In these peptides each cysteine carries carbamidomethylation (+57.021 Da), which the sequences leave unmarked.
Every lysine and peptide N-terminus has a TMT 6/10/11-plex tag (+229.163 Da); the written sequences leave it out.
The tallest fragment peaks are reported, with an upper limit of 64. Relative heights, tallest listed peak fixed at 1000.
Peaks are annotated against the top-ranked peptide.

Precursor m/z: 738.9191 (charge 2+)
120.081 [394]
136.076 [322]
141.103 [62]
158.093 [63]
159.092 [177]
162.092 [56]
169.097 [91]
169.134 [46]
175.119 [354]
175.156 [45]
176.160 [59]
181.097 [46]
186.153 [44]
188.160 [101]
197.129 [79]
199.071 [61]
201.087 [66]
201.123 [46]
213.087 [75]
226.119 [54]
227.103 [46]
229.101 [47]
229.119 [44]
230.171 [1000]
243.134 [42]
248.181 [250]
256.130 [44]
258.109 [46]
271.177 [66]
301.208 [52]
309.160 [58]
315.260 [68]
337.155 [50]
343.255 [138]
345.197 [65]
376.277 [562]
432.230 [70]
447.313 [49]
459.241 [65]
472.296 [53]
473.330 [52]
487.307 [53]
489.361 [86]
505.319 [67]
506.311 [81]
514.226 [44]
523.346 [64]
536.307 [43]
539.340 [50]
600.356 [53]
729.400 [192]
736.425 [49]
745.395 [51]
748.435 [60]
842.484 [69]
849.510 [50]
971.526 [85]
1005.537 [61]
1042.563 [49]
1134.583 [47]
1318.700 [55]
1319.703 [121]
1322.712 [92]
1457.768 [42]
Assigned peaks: y1 +R at 175.12, y4 +AFL at 506.31, y6 +IE at 748.44, y9 +GAE at 1005.54, y10 +E at 1134.58, b1 +L at 343.26, b2 +E at 472.30, b4 +GA at 600.36, b5 +E at 729.40, b6 +I at 842.48, b7 +E at 971.53, b8 +A at 1042.56, y1-NH3 at 158.09, y2-NH3 at 271.18, a1 at 315.26, int. EGA at 258.11, imm F at 120.08, tag ion at 230.17
Call: LEGAEIEAFLR
Match confidence: 0.99
Could also be: n/a
Elemental formula: C64[13C]4H110N15[15N]O20
Monoisotopic mass: 1475.8187 Da
Precursor mass error: +3.4 ppm
Share of listed intensity explained: 43%
Cleavages seen: 8 of 10
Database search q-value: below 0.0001
Organism: Mus musculus
Measured neutral mass: 1475.824 Da
Stretches of unproven order: G3-A4, F9-L10

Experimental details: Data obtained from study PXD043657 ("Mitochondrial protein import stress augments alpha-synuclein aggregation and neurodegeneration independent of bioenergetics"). Biological source: Mus musculus. The sample: material: spinal cord, Triton X-100 insoluble fraction; extract: 0.5% Triton X-100 insoluble fraction. Proteolytic enzyme: trypsin. MS used: Orbitrap Fusion Lumos.